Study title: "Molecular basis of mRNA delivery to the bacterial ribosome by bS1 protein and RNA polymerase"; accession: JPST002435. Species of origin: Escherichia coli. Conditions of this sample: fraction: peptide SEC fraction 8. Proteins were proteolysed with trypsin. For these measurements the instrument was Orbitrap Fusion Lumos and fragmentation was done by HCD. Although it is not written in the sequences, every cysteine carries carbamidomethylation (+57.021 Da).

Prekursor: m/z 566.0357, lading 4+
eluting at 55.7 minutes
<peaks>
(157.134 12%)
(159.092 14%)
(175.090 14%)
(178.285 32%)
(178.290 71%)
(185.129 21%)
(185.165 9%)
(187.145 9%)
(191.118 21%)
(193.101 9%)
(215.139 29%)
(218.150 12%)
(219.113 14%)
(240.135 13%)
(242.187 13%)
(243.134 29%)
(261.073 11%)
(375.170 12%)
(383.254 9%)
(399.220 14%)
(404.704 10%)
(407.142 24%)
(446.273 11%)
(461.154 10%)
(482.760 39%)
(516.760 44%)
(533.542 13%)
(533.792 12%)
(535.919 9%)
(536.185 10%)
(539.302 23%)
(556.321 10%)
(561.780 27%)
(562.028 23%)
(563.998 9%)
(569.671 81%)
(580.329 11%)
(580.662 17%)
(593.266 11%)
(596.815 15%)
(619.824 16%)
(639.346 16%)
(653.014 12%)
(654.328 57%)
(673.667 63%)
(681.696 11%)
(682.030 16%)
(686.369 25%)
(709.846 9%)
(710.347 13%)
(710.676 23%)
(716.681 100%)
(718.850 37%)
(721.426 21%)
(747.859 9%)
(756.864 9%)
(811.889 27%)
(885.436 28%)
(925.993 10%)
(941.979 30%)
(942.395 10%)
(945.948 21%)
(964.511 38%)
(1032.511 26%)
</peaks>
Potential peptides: {"IEKGPNWEDDLGGEFDKLAK": "confident, 99%"}
Elemental formula: C101H153N25O34 | Matched intensity: 48% | Bonds covered: 11 of 19 | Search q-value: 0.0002 | From protein: Respiratory nitrate reductase 1 beta chain (narH, P11349) | Location: 138-157 | Order not shown by the fragments: G4-N6, G12-E14, F15-L18, A19-K20
Fragment assignments:
mz,ion
218.150,y2
721.426,y6
964.511,y9
482.760,y9++
539.302,y10++
596.815,y11++
654.328,y12++
718.850,y13++
811.889,y14++
945.948,y17++
673.667,y18+++
716.681,y19+++
243.134,b2
639.346,b6
709.846,y13-H2O++
404.704,b7-NH3++
215.139,a2
561.780,precursor-NH3++++
157.134,internal LA-CO
185.129,internal LA
242.187,internal KL
159.092,imm. W
562.028,precursor-NH3++++ isotope
710.347,y13-H2O++ isotope